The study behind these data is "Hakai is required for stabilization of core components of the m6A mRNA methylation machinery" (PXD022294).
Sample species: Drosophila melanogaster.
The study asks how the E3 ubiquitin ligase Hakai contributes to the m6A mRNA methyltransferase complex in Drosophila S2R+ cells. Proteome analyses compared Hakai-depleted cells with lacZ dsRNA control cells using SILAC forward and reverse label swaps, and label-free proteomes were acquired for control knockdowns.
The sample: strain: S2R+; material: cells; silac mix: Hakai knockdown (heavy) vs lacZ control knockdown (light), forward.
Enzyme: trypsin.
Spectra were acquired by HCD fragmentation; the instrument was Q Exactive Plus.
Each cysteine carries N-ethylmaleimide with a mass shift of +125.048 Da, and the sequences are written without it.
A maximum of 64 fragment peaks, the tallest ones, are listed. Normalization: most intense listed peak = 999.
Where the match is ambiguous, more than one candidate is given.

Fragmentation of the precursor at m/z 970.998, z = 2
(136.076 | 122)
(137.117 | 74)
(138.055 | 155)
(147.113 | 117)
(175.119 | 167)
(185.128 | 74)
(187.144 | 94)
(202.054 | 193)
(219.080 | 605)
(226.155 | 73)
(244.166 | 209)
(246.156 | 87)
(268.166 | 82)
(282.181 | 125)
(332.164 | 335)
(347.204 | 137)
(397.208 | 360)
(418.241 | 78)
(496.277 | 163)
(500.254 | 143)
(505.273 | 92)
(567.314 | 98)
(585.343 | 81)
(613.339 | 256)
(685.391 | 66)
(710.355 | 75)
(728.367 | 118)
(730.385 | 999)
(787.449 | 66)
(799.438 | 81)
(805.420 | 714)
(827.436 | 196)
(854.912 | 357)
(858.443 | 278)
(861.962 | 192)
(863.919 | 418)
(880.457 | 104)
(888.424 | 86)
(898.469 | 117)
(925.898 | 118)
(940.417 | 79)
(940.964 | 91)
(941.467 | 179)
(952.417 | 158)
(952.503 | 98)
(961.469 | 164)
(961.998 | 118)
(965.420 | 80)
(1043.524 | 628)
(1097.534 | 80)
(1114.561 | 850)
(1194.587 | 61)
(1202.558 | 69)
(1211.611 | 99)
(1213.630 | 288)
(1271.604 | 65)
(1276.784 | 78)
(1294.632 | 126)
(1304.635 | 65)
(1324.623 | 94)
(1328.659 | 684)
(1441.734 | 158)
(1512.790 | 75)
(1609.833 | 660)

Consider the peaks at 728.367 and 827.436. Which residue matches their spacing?
With a residue mass of 99.068, valine (V) matches the gap of 99.069.

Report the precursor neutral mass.
It is 1939.981 Da, since (m/z − 1.00728) × 2 gives that value.

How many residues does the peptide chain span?
19 residues long.

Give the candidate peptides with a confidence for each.
AM[+15.9949]LPALDVAANQPQSATAR
Reliability: 99%

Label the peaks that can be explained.
175.119 -> y1, 185.128 -> int AL, 219.080 -> b2, 246.156 -> y2, 268.166 -> b3-64, 282.181 -> int LPA, 332.164 -> b3, 347.204 -> y3, 397.208 -> int PALD, 418.241 -> y4, 496.277 -> int PALDV, 500.254 -> b5, 505.273 -> y5, 567.314 -> int PALDVA, 585.343 -> a6, 613.339 -> b6, 710.355 -> b7-18, 728.367 -> b7, 730.385 -> y7, 799.438 -> a8, 805.420 -> y16^2, 827.436 -> b8, 858.443 -> y8, 861.962 -> y17^2, 880.457 -> b9-18, 898.469 -> b9, 961.998 -> p-18^2, 1043.524 -> y10, 1097.534 -> y11-17, 1114.561 -> y11, 1194.587 -> b12-17, 1211.611 -> b12, 1213.630 -> y12, 1328.659 -> y13, 1441.734 -> y14, 1512.790 -> y15, 1609.833 -> y16

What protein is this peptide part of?
LOBE (PRAS40, Q7JXA2), residues 265 to 283.

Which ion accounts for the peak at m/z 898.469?
That peak, m/z 898.469, is b9: the first 9 residues (AMLPALDVA), charge 1+.

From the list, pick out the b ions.
b2, b3, b5, b6, b7, b8, b9 and b12.

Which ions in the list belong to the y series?
y1, y2, y3, y4, y5, y7, y8, y10, y11, y12, y13, y14, y15, y16 and y17.